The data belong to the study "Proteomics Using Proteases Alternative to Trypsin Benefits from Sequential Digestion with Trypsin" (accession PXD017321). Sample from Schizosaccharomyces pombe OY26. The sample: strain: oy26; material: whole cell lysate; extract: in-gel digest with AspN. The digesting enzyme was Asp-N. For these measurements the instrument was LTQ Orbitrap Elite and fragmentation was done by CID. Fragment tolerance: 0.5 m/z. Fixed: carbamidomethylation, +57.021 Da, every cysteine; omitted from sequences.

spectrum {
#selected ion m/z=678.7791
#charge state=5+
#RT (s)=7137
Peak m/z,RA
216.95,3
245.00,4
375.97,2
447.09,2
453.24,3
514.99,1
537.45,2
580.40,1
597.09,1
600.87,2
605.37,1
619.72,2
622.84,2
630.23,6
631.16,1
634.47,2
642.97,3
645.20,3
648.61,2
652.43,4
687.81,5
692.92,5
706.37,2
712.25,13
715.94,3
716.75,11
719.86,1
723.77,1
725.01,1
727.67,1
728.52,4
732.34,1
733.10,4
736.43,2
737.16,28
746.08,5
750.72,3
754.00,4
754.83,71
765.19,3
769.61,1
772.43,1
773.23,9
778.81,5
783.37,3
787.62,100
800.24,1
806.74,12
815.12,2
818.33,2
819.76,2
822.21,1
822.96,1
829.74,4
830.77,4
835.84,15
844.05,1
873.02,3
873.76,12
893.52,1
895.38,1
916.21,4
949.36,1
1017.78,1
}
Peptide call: DEMAVVKLSTGIAAFAKDADTLRTILKAKLEA
P(correct): 0.99
Mods: none
Elemental formula: C150H257N39O47S
Monoisotopic mass: 3388.8640 Da
Protein's organism: Schizosaccharomyces pombe
Observed mass: 3388.859 Da
Residues the ladder does not order: D1-E2, A4-V6, K7-S9, T10-I25, L26-A32
Fragment annotation:
- a2+, 216.95
- b2+, 245.00
- b3+, 375.97
- b6+, 645.20
- b7+ or y22+++, 773.23
- y23+++, 806.74
- y24+++ or b24+++, 835.84
- b25+++, 873.76